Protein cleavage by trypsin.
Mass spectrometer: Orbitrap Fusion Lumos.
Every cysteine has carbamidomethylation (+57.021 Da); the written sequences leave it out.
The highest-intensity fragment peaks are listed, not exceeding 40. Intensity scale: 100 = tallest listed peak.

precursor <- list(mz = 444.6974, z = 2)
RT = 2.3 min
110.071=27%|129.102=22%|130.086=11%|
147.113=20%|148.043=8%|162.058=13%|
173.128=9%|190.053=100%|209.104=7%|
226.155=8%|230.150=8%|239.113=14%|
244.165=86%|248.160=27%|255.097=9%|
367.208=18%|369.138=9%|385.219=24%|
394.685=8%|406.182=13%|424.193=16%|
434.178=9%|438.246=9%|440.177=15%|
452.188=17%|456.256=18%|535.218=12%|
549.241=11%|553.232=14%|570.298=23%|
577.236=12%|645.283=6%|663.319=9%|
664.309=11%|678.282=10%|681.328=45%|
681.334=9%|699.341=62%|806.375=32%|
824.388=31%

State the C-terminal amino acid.
Lysine (K)

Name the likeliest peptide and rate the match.
[Acetyl]-M[Oxidation]ENAHTK (almost certain)

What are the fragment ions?
110.07 immonium H | 129.10 y1-18 | 130.09 y1-17 | 147.11 y1 | 162.06 a1 | 190.05 b1 | 209.10 internal-AH | 230.15 y2-18 | 239.11 internal-HT | 248.16 y2 | 255.10 b2-64 | 367.21 y3-18 | 369.14 b3-64 | 385.22 y3 | 424.19 internal-NAHT | 438.25 y4-18 | 440.18 b4-64 | 452.19 internal-ENAH | 456.26 y4 | 570.30 y5 | 577.24 b5-64 | 678.28 b6-64 | 681.33 y6-18 | 699.34 y6

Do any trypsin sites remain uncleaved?
None.

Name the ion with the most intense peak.
It is b1 at m/z 190.053: the first residue (M), charge 1+.

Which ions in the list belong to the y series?
y1, y2, y3, y4, y5 and y6.

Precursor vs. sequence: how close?
Expected m/z 444.6976; deviation -0.5 ppm.